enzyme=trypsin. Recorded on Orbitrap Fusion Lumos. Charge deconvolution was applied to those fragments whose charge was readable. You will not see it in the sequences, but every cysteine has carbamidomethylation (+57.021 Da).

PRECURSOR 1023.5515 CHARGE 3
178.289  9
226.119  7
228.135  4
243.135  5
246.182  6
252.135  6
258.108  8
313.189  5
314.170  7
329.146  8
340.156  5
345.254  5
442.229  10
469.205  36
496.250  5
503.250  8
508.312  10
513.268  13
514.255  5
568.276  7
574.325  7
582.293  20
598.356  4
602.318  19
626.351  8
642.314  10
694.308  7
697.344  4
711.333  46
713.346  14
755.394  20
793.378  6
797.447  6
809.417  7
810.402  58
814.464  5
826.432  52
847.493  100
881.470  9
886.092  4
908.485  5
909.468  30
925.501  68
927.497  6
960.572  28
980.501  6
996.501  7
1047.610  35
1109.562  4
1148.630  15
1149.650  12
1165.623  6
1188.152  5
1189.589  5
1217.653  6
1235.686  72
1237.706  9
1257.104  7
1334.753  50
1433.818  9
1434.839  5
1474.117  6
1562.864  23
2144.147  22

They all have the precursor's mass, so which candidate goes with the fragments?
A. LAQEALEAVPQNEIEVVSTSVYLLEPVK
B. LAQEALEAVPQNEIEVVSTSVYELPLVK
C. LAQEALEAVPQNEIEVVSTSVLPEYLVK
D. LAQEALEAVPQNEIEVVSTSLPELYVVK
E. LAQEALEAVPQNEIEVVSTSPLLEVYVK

Choice D (LAQEALEAVPQNEIEVVSTSLPELYVVK). Tally of matched b and y ions: 15 for A, 15 for B, 15 for C, 18 for D and 16 for E.

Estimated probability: 99%
Fragment ions: 226.119 PQ internal, 243.135 LE internal, 246.182 y2+, 258.108 QE internal, 313.189 b3+, 314.170 EAL internal, 329.146 AQE internal, 345.254 y3+, 442.229 b4+, 469.205 PQNE internal, 503.250 PELY internal, 508.312 y4+, 513.268 b5+, 582.293 PQNEI internal, 598.356 a6+, 602.318 PELYV internal, 626.351 b6+, 711.333 PQNEIE internal, 755.394 b7+, 826.432 b8+, 847.493 y7+, 925.501 b9+, 960.572 y8+, 1047.610 y9+, 1148.630 y21-H2O++, 1235.686 y11+, 1334.753 y12+, 1433.818 y13+, 1562.864 y14+, 2144.147 y19+